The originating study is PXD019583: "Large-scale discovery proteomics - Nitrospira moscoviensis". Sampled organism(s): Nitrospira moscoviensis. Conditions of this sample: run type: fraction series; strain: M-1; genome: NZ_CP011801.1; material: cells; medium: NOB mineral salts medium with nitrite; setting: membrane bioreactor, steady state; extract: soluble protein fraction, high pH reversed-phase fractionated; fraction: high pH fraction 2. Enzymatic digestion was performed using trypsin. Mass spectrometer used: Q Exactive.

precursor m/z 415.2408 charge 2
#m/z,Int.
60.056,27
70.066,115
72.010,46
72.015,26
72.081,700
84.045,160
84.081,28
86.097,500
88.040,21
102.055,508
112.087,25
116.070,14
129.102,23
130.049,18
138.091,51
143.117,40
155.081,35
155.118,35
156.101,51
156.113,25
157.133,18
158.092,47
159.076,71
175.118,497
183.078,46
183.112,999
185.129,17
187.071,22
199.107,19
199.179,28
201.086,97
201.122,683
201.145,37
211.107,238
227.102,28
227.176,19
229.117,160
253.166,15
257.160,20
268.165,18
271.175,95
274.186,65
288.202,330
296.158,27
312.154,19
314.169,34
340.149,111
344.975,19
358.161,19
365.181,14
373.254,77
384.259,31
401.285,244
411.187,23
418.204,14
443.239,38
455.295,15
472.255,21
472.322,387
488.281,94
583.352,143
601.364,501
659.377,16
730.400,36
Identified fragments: 72.081 -> immonium V | 84.045 -> immonium E-H2O | 86.097 -> immonium L/I | 102.055 -> a1 | 112.087 -> immonium R-NH3 | 157.133 -> AL-CO internal | 158.092 -> y1-NH3 | 175.118 -> y1 | 185.129 -> AL internal | 199.179 -> LL-CO internal | 201.086 -> EA internal | 201.122 -> a2 | 211.107 -> b2-H2O | 227.176 -> LL internal | 229.117 -> b2 | 271.175 -> y2-NH3 | 288.202 -> y2 | 296.158 -> EAL-H2O internal | 314.169 -> EAL internal | 340.149 -> b3-H2O | 358.161 -> b3 | 384.259 -> y3-NH3 | 401.285 -> y3 | 411.187 -> b4-H2O | 455.295 -> y4-NH3 | 472.322 -> y4 | 583.352 -> y5-H2O | 601.364 -> y5
Best match: EVEALLR (secure)
Mods: none; Theoretical neutral mass: 828.4705 Da; Explained intensity: 72%; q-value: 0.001; Source protein: UDP-glucose 4-epimerase (capD, A0A0K2GG11); Location: 322-328; Residues the ladder does not order: E1-V2